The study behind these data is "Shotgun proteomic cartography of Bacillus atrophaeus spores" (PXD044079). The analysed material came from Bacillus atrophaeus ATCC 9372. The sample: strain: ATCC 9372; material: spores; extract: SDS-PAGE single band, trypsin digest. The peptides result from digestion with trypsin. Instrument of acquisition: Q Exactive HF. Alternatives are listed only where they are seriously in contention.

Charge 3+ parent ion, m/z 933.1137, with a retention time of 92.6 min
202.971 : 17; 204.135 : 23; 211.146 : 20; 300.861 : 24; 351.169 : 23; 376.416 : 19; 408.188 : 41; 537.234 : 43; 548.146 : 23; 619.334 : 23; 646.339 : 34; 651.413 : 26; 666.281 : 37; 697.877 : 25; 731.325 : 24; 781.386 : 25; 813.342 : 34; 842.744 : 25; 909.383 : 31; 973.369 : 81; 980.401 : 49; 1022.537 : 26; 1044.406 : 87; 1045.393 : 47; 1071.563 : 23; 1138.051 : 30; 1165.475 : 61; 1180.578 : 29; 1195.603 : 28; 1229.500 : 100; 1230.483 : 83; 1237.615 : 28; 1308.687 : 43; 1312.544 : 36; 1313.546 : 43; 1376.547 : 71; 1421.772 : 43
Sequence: KIPIAGAAGDQQSALFGQAC[Carbamidomethyl]FEEGM[Oxidation]GK (confidence 0.99)
Precursor error: -0.7 ppm; Share of listed intensity explained: 51%; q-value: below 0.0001; Protein: Glycerol kinase (glpK, A0ABM5LU50); Location: 235-261; Taxon: Bacillus atrophaeus; Observed mass: 2796.319 Da; Order not shown by the fragments: K1-A7, A8-S13, G17-Q18, G26-K27
Matched peaks: y11 = 1229.500; y9 = 1044.406; y8 = 973.369; y12 = 1376.547; b15 = 1421.772; b14 = 1308.687; y5 = 537.234; y4 = 408.188; y6 = 666.281; y7 = 813.342; b14-NH3++ = 646.339; b7 = 651.413; y3 = 351.169; b13++ = 619.334; y2 = 204.135; int IP = 211.146